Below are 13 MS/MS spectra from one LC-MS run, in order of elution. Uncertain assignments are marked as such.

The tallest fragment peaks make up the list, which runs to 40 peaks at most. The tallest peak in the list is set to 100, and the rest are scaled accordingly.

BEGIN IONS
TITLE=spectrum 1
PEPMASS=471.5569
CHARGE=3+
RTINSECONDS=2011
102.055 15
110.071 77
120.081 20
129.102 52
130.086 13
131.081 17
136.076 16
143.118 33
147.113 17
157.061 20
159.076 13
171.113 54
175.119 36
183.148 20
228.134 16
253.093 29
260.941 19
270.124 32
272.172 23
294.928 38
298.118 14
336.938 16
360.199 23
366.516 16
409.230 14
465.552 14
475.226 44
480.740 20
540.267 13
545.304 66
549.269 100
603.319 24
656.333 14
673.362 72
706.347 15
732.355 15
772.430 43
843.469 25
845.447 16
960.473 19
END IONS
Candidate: [Acetyl]-SWHDIEKDNAR
Confidence: strong, 85%
Explained intensity: 38%
Backbone bonds with an ion: 7 of 10
Interpreted peaks: y1 = 175.119; y3 = 360.199; y4 = 475.226; y5 = 603.319; y7 = 845.447; y8 = 960.473; y8++ = 480.740; y9++ = 549.269; y9+++ = 366.516; y9-H2O++ = 540.267; b2-H2O = 298.118; a1 = 102.055; p-H2O+++ = 465.552; H immonium = 110.071

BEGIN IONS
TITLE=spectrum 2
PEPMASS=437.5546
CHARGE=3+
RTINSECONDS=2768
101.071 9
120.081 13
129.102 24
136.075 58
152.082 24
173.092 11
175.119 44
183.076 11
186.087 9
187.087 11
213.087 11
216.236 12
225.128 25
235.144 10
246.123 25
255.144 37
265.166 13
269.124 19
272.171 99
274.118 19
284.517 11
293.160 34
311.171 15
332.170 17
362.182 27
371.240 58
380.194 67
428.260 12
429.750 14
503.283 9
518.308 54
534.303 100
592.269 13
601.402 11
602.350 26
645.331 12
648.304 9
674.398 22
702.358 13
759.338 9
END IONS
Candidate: [Acetyl]-HLSPDGQYVPR
Confidence: moderate, 80%
Interpreted peaks: y1 = 175.119; y2 = 272.171; y3 = 371.240; y4 = 534.303; b2 = 293.160; b3 = 380.194; b5 = 592.269; y2-NH3 = 255.144; y5-NH3 = 645.331; y6-NH3 = 702.358; b3-H2O = 362.182; b7-H2O = 759.338; a1 = 152.082; a2 = 265.166; internal GQ = 186.087; internal PD = 213.087; Q immonium = 101.071; Y immonium = 136.075

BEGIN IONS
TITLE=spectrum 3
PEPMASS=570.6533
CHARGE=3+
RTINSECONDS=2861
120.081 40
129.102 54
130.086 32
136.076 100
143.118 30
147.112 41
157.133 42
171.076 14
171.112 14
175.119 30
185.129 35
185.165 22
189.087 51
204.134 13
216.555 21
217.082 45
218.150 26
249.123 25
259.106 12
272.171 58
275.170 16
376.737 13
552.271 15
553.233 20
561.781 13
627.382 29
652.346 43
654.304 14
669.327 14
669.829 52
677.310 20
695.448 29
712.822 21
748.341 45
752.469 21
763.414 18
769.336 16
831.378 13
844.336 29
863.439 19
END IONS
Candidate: IASTLKDND[Carbamidomethyl]PPIAVAK
Confidence: very weak, 15%
Also possible: IASTLKD[Carbamidomethyl]NDPPIAVAK (very weak, 10%); IASTLK[Carbamidomethyl]DNDPPIAVAK (very weak, 5%)
Interpreted peaks (first sequence): y1 = 147.112; y2 = 218.150; y7 = 695.448; y14++ = 763.414; b2 = 185.129; y1-H2O = 129.102; y1-NH3 = 130.086; a2 = 157.133

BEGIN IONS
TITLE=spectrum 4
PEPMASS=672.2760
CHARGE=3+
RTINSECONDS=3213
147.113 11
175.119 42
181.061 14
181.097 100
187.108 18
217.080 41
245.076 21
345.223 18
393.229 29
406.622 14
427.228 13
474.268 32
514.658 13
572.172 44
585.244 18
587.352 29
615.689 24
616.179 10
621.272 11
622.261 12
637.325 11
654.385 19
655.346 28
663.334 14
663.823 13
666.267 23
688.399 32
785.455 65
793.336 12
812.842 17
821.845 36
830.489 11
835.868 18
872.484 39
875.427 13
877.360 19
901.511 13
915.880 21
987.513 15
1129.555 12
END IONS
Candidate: DEQGSAADSEDSPTIEAVR with a calcium ion in place of two protons (+37.947 Da) (unlocalised)
Confidence: strong, 90%
Interpreted peaks: y1 = 175.119; y3 = 345.223; y4 = 474.268; y5 = 587.352; y6 = 688.399; y7 = 785.455; y7++ = 393.229; y8 = 872.484; y9 = 987.513; y15++ = 793.336; y16++ = 821.845; b2 = 245.076; y16-H2O++ = 812.842; y17-NH3++ = 877.360; a2 = 217.080; p-H2O+++ = 666.267

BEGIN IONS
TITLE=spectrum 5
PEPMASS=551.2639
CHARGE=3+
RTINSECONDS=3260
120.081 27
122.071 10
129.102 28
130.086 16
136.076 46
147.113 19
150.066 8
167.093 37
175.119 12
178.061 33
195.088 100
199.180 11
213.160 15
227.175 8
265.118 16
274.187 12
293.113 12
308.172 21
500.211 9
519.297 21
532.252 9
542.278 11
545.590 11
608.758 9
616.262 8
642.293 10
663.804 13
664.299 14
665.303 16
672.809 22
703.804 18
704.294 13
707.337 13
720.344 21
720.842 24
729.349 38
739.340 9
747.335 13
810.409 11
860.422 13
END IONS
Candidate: GHILVDEFQNTNVK plus a calcium ion in place of two protons (+37.947 Da), site not determined
Confidence: weak, 40%
Interpreted peaks: y1 = 147.113; y10++ = 616.262; y11++ = 672.809; y12++ = 729.349; b2 = 195.088; b3 = 308.172; b12++ = 703.804; y1-H2O = 129.102; y1-NH3 = 130.086; y8-H2O++ = 500.211; y11-H2O++ = 663.804; y11-NH3++ = 664.299; y12-H2O++ = 720.344; y12-NH3++ = 720.842; a2 = 167.093; p-NH3+++ = 545.590; internal IL-CO = 199.180; internal LV = 213.160; internal IL = 227.175; F immonium = 120.081

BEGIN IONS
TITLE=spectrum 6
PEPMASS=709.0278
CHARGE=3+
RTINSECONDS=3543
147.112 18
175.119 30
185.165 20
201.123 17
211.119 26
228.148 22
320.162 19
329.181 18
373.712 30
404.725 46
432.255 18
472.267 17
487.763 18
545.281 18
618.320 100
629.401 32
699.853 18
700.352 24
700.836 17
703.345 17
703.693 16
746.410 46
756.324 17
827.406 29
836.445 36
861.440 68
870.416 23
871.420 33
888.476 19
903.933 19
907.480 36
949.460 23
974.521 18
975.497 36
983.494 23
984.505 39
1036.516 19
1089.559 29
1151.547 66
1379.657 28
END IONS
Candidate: ARPFPD[Dehydrated]GLAEDIDKGEVSAR
Confidence: strong, 85%
Explained intensity: 61%
Backbone bonds with an ion: 11 of 19
Interpreted peaks: y1 = 175.119; y4 = 432.255; y6 = 618.320; y7 = 746.410; y7++ = 373.712; y8 = 861.440; y9 = 974.521; y9++ = 487.763; y10 = 1089.559; y10++ = 545.281; y16++ = 827.406; y18++ = 949.460; b2 = 228.148; b4 = 472.267; b8 = 836.445; b9 = 907.480; b10 = 1036.516; b11 = 1151.547; b13 = 1379.657; b2-NH3 = 211.119; p-NH3+++ = 703.345

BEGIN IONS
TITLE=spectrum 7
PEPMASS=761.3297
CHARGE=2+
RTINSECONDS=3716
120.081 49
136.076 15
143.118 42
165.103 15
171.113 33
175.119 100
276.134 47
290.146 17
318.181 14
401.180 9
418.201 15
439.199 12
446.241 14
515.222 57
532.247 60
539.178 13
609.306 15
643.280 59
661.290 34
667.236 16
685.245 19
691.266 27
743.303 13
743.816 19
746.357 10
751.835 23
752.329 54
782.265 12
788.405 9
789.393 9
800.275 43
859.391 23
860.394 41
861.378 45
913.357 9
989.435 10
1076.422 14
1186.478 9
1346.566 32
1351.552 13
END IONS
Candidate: AVFQYIDENQDR + an aluminium ion in place of three protons (+23.958 Da) (site open)
Confidence: strong, 90%
Interpreted peaks: y1 = 175.119; y2 = 290.146; y3 = 418.201; y4 = 532.247; y5 = 661.290; y6 = 800.275; y7 = 913.357; y8 = 1076.422; y10 = 1351.552; b2 = 171.113; b3 = 318.181; b4 = 446.241; b5 = 609.306; b7 = 861.378; y3-NH3 = 401.180; y4-NH3 = 515.222; y5-H2O = 643.280; y6-H2O = 782.265; y9-H2O = 1186.478; a2 = 143.118; p-H2O++ = 752.329; internal FQ = 276.134; internal FQY = 439.199; F immonium = 120.081; Y immonium = 136.076

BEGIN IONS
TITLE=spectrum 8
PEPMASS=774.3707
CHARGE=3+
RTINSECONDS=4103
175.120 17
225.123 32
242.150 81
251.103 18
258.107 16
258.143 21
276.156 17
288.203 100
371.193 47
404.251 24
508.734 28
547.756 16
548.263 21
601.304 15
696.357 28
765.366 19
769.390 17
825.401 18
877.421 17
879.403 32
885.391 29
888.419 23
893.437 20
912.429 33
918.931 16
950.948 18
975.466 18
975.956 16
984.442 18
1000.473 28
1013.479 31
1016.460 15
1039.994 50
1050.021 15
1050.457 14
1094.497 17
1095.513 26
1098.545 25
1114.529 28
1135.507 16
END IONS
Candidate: IQEITEQLDITTSEYEKEK, carrying an aluminium ion in place of three protons (+23.958 Da) at an undetermined site
Confidence: strong, 90%
Interpreted peaks: y2 = 276.156; y3 = 404.251; y5 = 696.357; y6 = 825.401; y7 = 912.429; y8 = 1013.479; y9 = 1114.529; y16++ = 975.956; b2 = 242.150; b3 = 371.193; b9 = 1094.497; y2-H2O = 258.143; y18-H2O++ = 1095.513; b2-NH3 = 225.123; internal QE = 258.107

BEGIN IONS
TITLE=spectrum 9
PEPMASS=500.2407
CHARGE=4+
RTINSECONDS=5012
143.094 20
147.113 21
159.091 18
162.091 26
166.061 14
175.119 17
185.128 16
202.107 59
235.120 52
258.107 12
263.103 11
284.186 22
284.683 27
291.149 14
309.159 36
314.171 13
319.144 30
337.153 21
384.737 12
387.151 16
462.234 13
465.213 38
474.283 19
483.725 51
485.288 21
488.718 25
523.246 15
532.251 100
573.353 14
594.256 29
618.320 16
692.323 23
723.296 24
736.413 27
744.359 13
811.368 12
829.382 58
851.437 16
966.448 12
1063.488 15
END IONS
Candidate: [Acetyl]-FFQEEVIPHHTEWEK
Confidence: strong, 90%
Explained intensity: 62%
Backbone bonds with an ion: 10 of 14
Interpreted peaks: y1 = 147.113; y3 = 462.234; y5 = 692.323; y6 = 829.382; y7 = 966.448; y7++ = 483.725; y8 = 1063.488; y8++ = 532.251; b2 = 337.153; b3 = 465.213; b4 = 594.256; b5 = 723.296; y6-H2O = 811.368; y8-H2O++ = 523.246; b2-H2O = 319.144; a1 = 162.091; a2 = 309.159; internal PH = 235.120; internal QE = 258.107; internal QEE = 387.151; W immonium = 159.091

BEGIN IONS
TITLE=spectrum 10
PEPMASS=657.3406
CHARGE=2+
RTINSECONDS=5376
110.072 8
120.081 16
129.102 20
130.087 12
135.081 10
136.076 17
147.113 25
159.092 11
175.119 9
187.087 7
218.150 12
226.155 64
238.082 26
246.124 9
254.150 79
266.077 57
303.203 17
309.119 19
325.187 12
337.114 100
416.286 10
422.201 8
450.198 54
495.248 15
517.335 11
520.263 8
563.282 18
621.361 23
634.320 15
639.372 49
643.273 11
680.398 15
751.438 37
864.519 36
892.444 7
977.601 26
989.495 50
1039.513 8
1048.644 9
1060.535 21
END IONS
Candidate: [Delta:H(2)C(2)]-NLAPTWEELSK
Confidence: very weak, 30%
Interpreted peaks: y1 = 147.113; y7 = 892.444; y8 = 989.495; y8++ = 495.248; y9 = 1060.535; b2 = 254.150; b3 = 325.187; y1-H2O = 129.102; y1-NH3 = 130.087; a2 = 226.155; internal PTWEE = 643.273; W immonium = 159.092

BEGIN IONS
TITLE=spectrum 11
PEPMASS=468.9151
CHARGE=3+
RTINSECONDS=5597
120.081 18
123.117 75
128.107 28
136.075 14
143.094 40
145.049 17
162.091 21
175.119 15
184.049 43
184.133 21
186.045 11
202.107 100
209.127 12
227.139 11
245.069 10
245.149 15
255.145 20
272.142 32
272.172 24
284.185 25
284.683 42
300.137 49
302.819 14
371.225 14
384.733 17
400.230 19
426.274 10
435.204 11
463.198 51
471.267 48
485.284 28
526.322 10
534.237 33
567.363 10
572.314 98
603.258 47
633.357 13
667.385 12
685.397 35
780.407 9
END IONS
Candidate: [Delta:H(2)C(2)]-C[Carbamidomethyl]LYASVLTAQPR
Confidence: strong, 90%
Explained intensity: 47%
Backbone bonds with an ion: 9 of 11
Interpreted peaks: y1 = 175.119; y2 = 272.172; y3 = 400.230; y4 = 471.267; y5 = 572.314; y6 = 685.397; b2 = 300.137; b3 = 463.198; b4 = 534.237; y2-NH3 = 255.145; y6-H2O = 667.385; b5-H2O = 603.258; a2 = 272.142; a3 = 435.204; internal ASVL = 371.225; Y immonium = 136.075

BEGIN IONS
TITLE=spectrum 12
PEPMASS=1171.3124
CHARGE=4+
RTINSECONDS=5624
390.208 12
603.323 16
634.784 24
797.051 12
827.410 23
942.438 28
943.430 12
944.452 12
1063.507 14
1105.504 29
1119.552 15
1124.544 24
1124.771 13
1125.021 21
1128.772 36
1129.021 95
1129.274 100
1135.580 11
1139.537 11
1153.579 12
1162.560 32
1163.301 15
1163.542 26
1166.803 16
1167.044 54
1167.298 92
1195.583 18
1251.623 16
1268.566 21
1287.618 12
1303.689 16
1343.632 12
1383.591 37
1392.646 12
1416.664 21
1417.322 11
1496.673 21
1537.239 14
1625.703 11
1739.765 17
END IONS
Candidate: unidentified

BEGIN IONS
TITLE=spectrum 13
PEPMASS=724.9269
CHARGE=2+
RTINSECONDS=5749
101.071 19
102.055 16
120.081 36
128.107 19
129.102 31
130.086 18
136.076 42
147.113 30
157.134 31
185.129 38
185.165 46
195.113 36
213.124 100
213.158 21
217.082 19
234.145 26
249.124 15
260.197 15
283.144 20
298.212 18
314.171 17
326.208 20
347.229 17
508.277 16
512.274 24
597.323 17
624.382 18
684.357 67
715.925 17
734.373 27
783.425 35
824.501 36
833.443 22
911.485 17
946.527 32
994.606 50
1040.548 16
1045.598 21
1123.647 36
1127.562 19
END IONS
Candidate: [Acetyl]-LGIEGLSLHNILK
Confidence: strong, 85%
Explained intensity: 47%
Backbone bonds with an ion: 8 of 12
Interpreted peaks: y1 = 147.113; y2 = 260.197; y5 = 624.382; y7 = 824.501; y9 = 994.606; y10 = 1123.647; b2 = 213.124; b3 = 326.208; b5 = 512.274; y1-H2O = 129.102; y1-NH3 = 130.086; b2-H2O = 195.113; a1 = 128.107; a2 = 185.129; a3 = 298.212; p-H2O++ = 715.925; E immonium = 102.055

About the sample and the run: The sample was taken from Mus musculus. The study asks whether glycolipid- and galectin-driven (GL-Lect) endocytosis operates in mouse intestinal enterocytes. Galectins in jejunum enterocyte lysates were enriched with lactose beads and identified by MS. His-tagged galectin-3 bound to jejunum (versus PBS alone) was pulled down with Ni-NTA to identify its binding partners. Sample details: strain: C57BL/6; material: jejunum enterocytes. Proteins were cut into peptides with trypsin. Ions fragmented via HCD.